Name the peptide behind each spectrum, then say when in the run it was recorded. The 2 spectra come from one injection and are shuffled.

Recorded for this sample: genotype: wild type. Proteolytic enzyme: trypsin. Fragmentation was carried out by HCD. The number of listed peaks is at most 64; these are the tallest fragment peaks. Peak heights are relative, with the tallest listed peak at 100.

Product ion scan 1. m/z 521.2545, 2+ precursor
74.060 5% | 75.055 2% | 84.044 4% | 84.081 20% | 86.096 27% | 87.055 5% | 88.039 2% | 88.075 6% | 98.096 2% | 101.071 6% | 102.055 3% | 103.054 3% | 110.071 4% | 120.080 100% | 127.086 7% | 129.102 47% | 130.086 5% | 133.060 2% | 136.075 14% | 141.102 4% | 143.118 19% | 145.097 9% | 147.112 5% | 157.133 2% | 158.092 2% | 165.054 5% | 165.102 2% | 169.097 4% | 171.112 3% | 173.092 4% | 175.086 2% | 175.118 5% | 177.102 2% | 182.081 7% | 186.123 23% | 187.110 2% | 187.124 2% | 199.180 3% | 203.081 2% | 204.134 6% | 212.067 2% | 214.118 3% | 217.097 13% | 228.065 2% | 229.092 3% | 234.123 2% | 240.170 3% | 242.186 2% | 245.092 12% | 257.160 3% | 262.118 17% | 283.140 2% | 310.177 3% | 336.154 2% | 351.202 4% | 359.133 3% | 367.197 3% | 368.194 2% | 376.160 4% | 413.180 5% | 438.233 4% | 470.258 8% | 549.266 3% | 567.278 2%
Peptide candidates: {"FNNVEAGKY": 0.99}
Ion assignments: 120.080 immonium F, 84.081 immonium K-NH3, 262.118 b2+, 136.075 immonium Y, 245.092 b2-NH3+, 182.081 y1+, 87.055 immonium N, 84.044 immonium E-H2O, 438.233 y4+, 376.160 b3+, 367.197 y3+, 310.177 y2+, 102.055 immonium E, 549.266 y5-H2O+, 359.133 b3-NH3+, 257.160 int. AGK, 567.278 y5+, 234.123 a2+
RT: 26.7 min

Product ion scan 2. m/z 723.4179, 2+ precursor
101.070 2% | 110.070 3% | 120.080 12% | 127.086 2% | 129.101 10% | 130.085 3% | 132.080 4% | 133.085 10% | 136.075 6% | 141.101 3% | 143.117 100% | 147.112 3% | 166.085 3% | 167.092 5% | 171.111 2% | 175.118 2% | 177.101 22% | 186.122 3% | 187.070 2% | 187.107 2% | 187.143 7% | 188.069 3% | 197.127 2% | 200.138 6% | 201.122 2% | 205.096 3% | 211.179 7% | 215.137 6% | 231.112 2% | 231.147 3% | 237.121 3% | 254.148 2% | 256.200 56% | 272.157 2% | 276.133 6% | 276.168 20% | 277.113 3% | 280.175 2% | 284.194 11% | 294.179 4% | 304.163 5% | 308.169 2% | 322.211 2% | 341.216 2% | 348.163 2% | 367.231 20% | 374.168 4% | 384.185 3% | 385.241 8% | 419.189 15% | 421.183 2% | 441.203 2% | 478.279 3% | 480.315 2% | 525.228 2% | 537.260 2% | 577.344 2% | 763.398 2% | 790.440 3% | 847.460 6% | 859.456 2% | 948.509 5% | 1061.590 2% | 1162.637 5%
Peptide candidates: {"(cam)-IITLTGPTNAIFK": 0.90}
Ion assignments: 143.117 a1+, 256.200 a2+, 276.168 y2-H2O+, 367.231 b3-H2O+, 120.080 immonium F, 284.194 b2+, 129.101 y1-H2O+, 385.241 b3+, 187.143 int. IT-CO, 215.137 int. IT, 847.460 y8+, 948.509 y9+, 1162.637 y11+, 294.179 y2+, 790.440 y7+, 147.112 y1+, 384.185 int. PTNA, 130.085 y1-NH3+, 480.315 b4-H2O+, 272.157 int. LTG, 254.148 int. LTG-H2O, 197.127 int. IT-H2O, 1061.590 y10+, 171.111 b1+
RT: 45.0 min